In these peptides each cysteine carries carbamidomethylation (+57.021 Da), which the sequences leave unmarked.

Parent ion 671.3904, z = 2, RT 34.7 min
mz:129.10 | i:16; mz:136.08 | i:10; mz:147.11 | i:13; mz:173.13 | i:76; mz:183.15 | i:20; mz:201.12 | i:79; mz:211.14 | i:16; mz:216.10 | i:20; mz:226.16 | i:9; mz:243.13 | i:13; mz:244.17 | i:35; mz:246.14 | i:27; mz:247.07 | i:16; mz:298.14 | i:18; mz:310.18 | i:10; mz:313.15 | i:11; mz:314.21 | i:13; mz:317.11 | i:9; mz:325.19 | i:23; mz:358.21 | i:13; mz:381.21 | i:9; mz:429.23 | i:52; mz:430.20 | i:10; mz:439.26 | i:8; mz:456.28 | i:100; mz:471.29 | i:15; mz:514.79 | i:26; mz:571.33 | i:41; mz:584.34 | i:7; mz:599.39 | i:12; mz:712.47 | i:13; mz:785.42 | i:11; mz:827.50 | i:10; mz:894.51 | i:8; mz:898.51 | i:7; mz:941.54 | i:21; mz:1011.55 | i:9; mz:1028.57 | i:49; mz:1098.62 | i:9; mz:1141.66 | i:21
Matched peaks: 129.10 -> y1-H2O, 147.11 -> y1, 173.13 -> a2, 201.12 -> b2, 226.16 -> y2-H2O, 244.17 -> y2, 314.21 -> b3, 317.11 -> SND internal, 325.19 -> LNP internal, 358.21 -> y3, 430.20 -> LSND internal, 471.29 -> y4, 514.79 -> y9^2, 571.33 -> y10^2, 599.39 -> y5, 712.47 -> y6, 827.50 -> y7, 941.54 -> y8, 1011.55 -> y9-NH3, 1028.57 -> y9, 1098.62 -> b10, 1141.66 -> y10
First choice: SLLSNDLKLNPK
Estimated probability: 0.99
Mods: none | Monoisotopic mass: 1340.7664 Da | Error: -0.1 ppm | Intensity explained: 59% | Cleavages seen: 10 of 11 | Observed mass: 1340.766 Da

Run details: Sample details: run type: standard. How were the ions fragmented? By HCD. Material: synthetic peptides.